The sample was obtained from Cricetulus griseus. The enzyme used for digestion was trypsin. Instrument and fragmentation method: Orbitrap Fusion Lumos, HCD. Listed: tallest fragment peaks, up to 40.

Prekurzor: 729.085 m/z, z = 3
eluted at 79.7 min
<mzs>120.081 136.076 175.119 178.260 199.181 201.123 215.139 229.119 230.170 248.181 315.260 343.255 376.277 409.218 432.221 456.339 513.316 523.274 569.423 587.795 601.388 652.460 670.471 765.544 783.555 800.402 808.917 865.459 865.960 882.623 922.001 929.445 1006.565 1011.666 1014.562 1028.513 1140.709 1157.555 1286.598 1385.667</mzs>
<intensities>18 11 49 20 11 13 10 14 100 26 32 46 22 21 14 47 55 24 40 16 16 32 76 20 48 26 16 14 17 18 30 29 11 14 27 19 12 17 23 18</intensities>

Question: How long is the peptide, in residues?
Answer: The peptide has 16 residues.

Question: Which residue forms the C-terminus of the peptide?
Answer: Arginine, symbol R.

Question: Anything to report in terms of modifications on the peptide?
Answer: Yes. To report: a TMT 6/10/11-plex tag on the N-terminus.

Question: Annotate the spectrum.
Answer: 175.119 (y1+), 432.221 (y3+), 409.218 (y6++), 523.274 (y8++), 587.795 (y9++), 808.917 (y13++), 865.459 (y14++), 922.001 (y15++), 343.255 (b1+), 456.339 (b2+), 569.423 (b3+), 670.471 (b4+), 783.555 (b5+), 882.623 (b6+), 1011.666 (b7+), 1140.709 (b8+), 800.402 (y6-NH3+), 929.445 (y7-NH3+), 1028.513 (y8-NH3+), 1157.555 (y9-NH3+), 1286.598 (y10-NH3+), 1385.667 (y11-NH3+), 652.460 (b4-H2O+), 765.544 (b5-H2O+), 315.260 (a1+), 201.123 (int. VE-CO), 215.139 (int. IT), 229.119 (int. VE), 230.170 (intact tag), 865.960 (y14++ isotope)

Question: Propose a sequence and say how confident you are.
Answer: [TMT6plex]-ILITIVEEVETQRQER 0.99

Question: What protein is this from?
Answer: Plectin (LOC113834516, A0A8C2MMF7), residues 3432 to 3447 (not unique: other genes encoding it, 1).